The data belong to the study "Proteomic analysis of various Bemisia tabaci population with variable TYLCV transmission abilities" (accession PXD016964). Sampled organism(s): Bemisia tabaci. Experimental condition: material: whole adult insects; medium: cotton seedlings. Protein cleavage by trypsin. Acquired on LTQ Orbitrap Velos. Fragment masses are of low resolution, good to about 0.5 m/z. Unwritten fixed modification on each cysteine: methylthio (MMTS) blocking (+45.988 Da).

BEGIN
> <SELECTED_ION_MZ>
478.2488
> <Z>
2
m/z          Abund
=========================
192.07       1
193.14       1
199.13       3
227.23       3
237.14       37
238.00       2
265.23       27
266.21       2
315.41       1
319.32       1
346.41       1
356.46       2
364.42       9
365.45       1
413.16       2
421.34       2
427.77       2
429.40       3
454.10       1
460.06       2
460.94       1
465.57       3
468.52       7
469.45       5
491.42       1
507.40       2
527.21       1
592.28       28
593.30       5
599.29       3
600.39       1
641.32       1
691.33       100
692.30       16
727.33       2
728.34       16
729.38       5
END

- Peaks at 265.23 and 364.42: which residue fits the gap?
  A gap of 99.19 fits valine (V), residue mass 99.07.

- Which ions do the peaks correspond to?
  a2 (237.14), b2 (265.23), b3 (364.42), b3 13C (365.45), y4 (429.40), y5 (592.28), y5 13C (593.30), y6 (691.33), y6 13C (692.30)

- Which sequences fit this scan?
  TYVYNPAK
Certainty: very high, 99%
Not ruled out: none close